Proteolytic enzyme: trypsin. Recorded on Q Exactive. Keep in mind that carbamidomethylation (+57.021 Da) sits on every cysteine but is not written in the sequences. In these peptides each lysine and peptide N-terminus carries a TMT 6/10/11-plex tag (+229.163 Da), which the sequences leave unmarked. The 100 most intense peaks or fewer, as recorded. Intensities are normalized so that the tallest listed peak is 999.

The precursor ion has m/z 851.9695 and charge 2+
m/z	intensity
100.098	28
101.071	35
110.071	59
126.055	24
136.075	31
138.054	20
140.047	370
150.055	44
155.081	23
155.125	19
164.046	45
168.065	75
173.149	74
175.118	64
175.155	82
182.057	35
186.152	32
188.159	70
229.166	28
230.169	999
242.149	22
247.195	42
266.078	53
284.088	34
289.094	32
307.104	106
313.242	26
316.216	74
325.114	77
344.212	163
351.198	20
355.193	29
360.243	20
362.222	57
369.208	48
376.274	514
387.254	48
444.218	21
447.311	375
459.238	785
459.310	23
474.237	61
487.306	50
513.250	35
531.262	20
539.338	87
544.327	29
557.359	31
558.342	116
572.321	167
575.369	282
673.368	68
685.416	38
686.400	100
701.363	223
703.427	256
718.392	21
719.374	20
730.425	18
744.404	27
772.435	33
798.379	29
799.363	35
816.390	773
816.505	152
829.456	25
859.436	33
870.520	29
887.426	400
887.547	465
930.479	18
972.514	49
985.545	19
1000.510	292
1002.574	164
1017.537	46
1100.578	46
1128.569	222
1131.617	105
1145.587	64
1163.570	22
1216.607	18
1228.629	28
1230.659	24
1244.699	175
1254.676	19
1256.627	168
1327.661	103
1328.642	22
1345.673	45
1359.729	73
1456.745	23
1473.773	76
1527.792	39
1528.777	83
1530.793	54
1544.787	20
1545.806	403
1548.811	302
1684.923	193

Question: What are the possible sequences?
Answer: NDLEDALQQAK
Probability correct: 99%

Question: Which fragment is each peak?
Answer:
* 376.274 = y(1)
* 447.311 = y(2)
* 575.369 = y(3)
* 703.427 = y(4)
* 816.505 = y(5)
* 887.547 = y(6)
* 1002.574 = y(7)
* 1131.617 = y(8)
* 1244.699 = y(9)
* 1359.729 = y(10)
* 344.212 = b(1)
* 459.238 = b(2)
* 572.321 = b(3)
* 701.363 = b(4)
* 816.390 = b(5)
* 887.426 = b(6)
* 1000.510 = b(7)
* 1128.569 = b(8)
* 1256.627 = b(9)
* 1327.661 = b(10)
* 557.359 = y(3)-H2O
* 558.342 = y(3)-NH3
* 685.416 = y(4)-H2O
* 686.400 = y(4)-NH3
* 870.520 = y(6)-NH3
* 985.545 = y(7)-NH3
* 798.379 = b(5)-H2O
* 799.363 = b(5)-NH3
* 316.216 = a(1)
* 544.327 = a(3)
* 673.368 = a(4)
* 859.436 = a(6)
* 972.514 = a(7)
* 1100.578 = a(8)
* 1228.629 = a(9)
* 242.149 = internal-LQ
* 101.071 = immonium Q
* 230.169 = cleaved tag

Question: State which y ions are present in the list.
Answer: y1, y2, y3, y4, y5, y6, y7, y8, y9 and y10.

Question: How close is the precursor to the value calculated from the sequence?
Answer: Using the theoretical m/z of 851.9724, one obtains an error of -3.4 ppm.